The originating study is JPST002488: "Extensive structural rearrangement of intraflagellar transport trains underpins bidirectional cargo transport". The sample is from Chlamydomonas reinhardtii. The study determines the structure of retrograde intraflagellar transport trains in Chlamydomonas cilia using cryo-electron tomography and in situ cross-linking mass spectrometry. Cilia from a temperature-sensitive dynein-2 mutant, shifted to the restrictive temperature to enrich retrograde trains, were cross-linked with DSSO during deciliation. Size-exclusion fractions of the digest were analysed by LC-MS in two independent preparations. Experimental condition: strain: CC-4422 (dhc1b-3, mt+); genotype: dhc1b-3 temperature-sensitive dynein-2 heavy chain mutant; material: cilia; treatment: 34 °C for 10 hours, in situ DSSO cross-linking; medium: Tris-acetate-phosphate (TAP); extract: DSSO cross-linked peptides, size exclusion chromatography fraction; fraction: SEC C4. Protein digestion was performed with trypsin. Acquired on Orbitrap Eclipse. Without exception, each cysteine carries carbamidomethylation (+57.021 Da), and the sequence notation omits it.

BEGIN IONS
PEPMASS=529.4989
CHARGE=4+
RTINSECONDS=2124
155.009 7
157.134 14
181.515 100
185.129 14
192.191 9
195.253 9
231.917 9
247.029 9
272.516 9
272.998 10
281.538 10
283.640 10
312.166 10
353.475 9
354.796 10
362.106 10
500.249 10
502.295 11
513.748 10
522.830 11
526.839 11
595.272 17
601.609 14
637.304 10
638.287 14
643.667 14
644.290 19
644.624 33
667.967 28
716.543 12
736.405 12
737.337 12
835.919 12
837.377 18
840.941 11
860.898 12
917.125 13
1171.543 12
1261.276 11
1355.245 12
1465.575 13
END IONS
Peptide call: LAEQAERYDEM(ox)VEEMKK
Confidence: 0.55
Runners-up: LAEQAERYDEMVEEM(ox)KK 0.35
From protein: 14-3-3-like protein (P52908)
Position in protein: 14-30
Taxon: Chlamydomonas reinhardtii
Marked peaks under the best match:
- a2, 157.134
- b2, 185.129
- y15³⁺, 644.290
- y15³⁺ 13C, 644.624
- y16³⁺, 667.967
- y11²⁺, 737.337
- y13²⁺, 837.377